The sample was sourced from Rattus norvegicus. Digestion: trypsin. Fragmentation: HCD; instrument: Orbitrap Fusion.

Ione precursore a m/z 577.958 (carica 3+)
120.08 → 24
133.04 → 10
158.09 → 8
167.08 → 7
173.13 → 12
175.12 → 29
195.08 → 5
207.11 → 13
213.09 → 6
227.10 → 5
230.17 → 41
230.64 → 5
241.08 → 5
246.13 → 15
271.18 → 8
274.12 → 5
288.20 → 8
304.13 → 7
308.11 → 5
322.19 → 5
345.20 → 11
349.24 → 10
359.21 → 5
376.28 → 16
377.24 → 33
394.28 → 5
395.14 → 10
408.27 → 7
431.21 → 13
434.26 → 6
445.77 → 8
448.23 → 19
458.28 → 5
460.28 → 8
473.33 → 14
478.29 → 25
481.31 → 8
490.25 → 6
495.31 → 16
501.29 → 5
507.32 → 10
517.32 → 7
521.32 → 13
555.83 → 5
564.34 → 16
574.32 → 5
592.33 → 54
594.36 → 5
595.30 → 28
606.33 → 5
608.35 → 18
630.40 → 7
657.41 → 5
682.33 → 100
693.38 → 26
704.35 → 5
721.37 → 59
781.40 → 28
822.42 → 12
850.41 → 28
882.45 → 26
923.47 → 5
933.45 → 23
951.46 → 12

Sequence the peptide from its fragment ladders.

The uncharged mass of the precursor at m/z 577.958 (3+) is 1730.852 Da.

Starting from water plus a proton (19.018), the y series reads from the C-terminus:
y1 175.12: +156.10 = R
y2 288.20: +113.08 = L/I
y3 448.23: +160.03 = C(+57.02)
y4 595.30: +147.07 = F
y5 682.33: +87.03 = S
y6 781.40: +99.07 = V
y7 882.45: +101.05 = T
Gap from the last y ion to MH+: 849.41 = an unresolved gap

b series, read from the N-terminus, beginning at a proton (1.007):
b1 377.24: +376.23 = F with the terminal +229.16
b2 478.29: +101.05 = T
b3 592.33: +114.04 = N
b4 721.37: +129.04 = E
b5 850.41: +129.04 = E
b6 951.46: +101.05 = T

Calculated mass 1730.850 Da; matched peptide [+229.1629]-FTNEETVSFC[+57.0215]LR. The steps do not tell L from I, so the letters chosen there are not shown by the ladders.

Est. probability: 99%
Interpreted peaks: 120.08 (immonium F), 133.04 (immonium C(cam)), 158.09 (y1-NH3), 175.12 (y1), 230.17 (tag ion), 246.13 (int(C[+57.0215]L-CO)), 271.18 (y2-NH3), 274.12 (int(C[+57.0215]L)), 288.20 (y2), 308.11 (int(FC[+57.0215])), 349.24 (a1), 377.24 (b1), 395.14 (int(SFC[+57.0215])), 431.21 (y3-NH3), 448.23 (y3), 460.28 (b2-H2O), 478.29 (b2), 574.32 (b3-H2O), 592.33 (b3), 595.30 (y4), 682.33 (y5), 693.38 (a4), 704.35 (b4-NH3), 721.37 (b4), 781.40 (y6), 822.42 (a5), 850.41 (b5), 882.45 (y7), 923.47 (a6), 933.45 (b6-H2O), 951.46 (b6)